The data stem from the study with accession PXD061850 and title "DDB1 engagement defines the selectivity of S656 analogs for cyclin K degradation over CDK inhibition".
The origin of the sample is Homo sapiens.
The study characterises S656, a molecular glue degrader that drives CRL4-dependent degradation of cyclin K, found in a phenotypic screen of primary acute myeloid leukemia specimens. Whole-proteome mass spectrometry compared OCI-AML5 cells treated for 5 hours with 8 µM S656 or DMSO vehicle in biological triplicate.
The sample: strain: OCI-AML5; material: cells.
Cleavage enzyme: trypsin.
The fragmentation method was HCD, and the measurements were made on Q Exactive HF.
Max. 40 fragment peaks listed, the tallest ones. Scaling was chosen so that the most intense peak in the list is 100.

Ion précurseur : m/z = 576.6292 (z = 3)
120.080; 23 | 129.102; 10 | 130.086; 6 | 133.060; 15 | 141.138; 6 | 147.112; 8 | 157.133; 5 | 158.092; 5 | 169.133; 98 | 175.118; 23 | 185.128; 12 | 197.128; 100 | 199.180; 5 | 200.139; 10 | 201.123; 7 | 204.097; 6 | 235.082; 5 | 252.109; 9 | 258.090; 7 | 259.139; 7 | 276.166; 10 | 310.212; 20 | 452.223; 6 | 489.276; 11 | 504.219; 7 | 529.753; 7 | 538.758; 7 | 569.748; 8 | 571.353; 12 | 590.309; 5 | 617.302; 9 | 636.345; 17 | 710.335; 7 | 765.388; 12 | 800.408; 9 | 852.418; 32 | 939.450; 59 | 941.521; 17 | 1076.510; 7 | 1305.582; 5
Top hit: (+26.02)-LGLLDNHSSEFNVTR
Estimated probability: 85%
Alternative assignments: other 15%
Precursor error: +1.1 ppm | Cleavages seen: 11 of 14 | Protein match: Lon protease homolog, mitochondrial (LONP1, P36776) | Position in protein: 445-459 | Organism: Homo sapiens | Order taken from the database: L1-G2, D5-N6, N12-V13
Annotation:
- 120.080: Imm-F
- 158.092: y1-NH3
- 169.133: a2
- 175.118: y1
- 197.128: b2
- 201.123: int(VT)
- 252.109: int(NH)
- 259.139: y2-NH3
- 276.166: y2
- 310.212: b3
- 489.276: y4
- 529.753: y9-H2O^2
- 538.758: y9^2
- 636.345: y5
- 765.388: y6
- 852.418: y7
- 939.450: y8
- 1076.510: y9
- 1305.582: y11